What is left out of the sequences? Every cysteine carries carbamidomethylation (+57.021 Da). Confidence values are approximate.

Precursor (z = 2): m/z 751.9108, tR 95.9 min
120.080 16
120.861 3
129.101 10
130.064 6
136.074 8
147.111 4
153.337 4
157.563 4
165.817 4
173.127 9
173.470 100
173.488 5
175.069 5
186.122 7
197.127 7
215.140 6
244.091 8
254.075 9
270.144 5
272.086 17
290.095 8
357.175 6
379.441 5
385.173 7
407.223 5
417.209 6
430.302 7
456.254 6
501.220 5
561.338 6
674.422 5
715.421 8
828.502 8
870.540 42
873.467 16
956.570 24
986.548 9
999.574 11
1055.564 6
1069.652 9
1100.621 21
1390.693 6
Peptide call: DSSLTEPVIMGLLK (99%)
Modified residues: none
Elemental formula: C66H115N15O22S
Mass error: +0.6 ppm
Intensity explained: 31%
Measured neutral mass: 1501.807 Da
Order not fixed by the main ion series: D1-S3, P7-V8, G11-L13
Identified fragments: 870.540 y8, 1100.621 y10, 272.086 b3-H2O, 999.574 y9, 129.101 y1-H2O, 290.095 b3, 385.173 b4-H2O, 430.302 y4, 561.338 y5, 674.422 y6, 175.069 a2, 147.111 y1

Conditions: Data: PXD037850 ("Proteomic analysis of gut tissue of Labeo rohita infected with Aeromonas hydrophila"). The sample is from Labeo rohita. SDS lysis, FASP trypsin digestion, C18 tip cleanup; 1 ug peptides on Easy-nLC 1200 with Orbitrap Fusion, 120 min gradient, DDA, label-free quantification. Recorded for this sample: material: intestine tissue; treatment: vehicle (PBS injection); time: 48 hours post infection. The sample was digested using trypsin. The fragmentation method was HCD, and the measurements were made on Orbitrap Fusion.